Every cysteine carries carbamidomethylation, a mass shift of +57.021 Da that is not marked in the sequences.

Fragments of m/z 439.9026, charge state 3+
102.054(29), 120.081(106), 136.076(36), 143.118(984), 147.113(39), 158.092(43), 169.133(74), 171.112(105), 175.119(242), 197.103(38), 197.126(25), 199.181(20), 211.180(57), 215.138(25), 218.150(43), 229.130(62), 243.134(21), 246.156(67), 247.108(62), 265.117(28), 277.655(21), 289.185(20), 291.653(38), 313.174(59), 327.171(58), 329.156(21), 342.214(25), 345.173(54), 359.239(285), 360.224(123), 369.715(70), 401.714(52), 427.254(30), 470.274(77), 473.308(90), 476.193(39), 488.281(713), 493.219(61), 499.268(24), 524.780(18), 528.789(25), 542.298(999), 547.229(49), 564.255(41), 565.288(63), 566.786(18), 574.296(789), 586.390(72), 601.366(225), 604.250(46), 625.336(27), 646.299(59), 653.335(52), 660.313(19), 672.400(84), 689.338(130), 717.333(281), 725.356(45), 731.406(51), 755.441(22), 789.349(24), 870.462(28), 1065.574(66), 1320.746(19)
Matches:
1. GIGRDM[+15.9949]ALELAR - 99%
Modified residues: oxidation on M6; Formula: C54H96N18O18S; Calculated mass: 1316.6871 Da; Precursor mass error: -0.8 ppm; Matched intensity: 76%; Bond coverage: 7 of 11; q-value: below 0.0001; Species: Sordaria macrospora; Neutral mass: 1316.686 Da; Stretches of unproven order: G1-I2, G3-M6
Marked peaks:
175.12 → y1
246.16 → y2
359.24 → y3
488.28 → y4
601.37 → y5
672.40 → y6
574.30 → y10(2+)
171.11 → b2
646.30 → b6
717.33 → b7
158.09 → y1-NH3
229.13 → y2-NH3
342.21 → y3-NH3
470.27 → y4-H2O
755.44 → y7-CH4SO
870.46 → y8-CH4SO
542.30 → y10-CH4SO(2+)
565.29 → y10-H2O(2+)
653.34 → b7-CH4SO
143.12 → a2
689.34 → a7
215.14 → LE-CO internal
243.13 → LE internal
329.16 → GRD internal
427.25 → ALEL internal
476.19 → GRDM[+15.9949] internal
102.05 → immonium E
Probable co-eluting peptide: EYLIAAAK, charge 2, m/z 439.75; its peaks: y1 147.11, y2 218.15, y3 289.19, y4 360.22, y5 473.31, y6 586.39

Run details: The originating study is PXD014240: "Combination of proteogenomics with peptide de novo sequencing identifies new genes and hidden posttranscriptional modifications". The sample was sourced from Sordaria macrospora. Protein cleavage by trypsin.